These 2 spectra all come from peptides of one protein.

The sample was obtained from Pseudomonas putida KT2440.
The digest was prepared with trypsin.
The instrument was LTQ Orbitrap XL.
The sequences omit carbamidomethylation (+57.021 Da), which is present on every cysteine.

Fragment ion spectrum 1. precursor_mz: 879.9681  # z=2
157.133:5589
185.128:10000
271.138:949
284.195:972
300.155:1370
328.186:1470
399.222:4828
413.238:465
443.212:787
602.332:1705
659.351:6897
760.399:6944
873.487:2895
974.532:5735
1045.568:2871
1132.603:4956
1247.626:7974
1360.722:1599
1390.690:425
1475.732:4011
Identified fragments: 157.133 a2; 185.128 b2; 284.195 b3; 328.186 int(LVD); 399.222 b4; 443.212 int(VDLD); 602.332 y5; 659.351 y6; 760.399 y7; 873.487 y8; 974.532 y9; 1045.568 y10; 1132.603 y11; 1247.626 y12; 1360.722 y13; 1475.732 y14
Likeliest peptide: ALVDLDSATLTGPQMVK
Confidence: confident, 98%

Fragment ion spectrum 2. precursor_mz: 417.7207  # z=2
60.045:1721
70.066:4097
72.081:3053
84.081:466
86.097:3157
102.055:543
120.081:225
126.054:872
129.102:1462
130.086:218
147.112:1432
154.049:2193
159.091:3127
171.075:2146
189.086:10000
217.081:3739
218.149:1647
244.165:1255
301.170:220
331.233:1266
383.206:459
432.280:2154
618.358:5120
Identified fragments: 60.045 a1; 84.081 immonium K-NH3; 86.097 immonium L/I; 102.055 immonium E; 129.102 y1-H2O; 130.086 y1-NH3; 147.112 y1; 159.091 immonium W; 189.086 a2; 217.081 b2; 218.149 y2; 301.170 y5-NH3(2+); 331.233 y3; 432.280 y4; 618.358 y5
Likeliest peptide: SEWTLAK
Confidence: confident, 99%

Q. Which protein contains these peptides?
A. Mannose/glucose ABC transporter, glucose-binding periplasmic protein (gtsA, Q88P38).

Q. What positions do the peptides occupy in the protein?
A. ALVDLDSATLTGPQMVK (216-232), SEWTLAK (276-282).

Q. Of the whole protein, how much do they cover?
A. 24 of 428 residues; coverage 6%.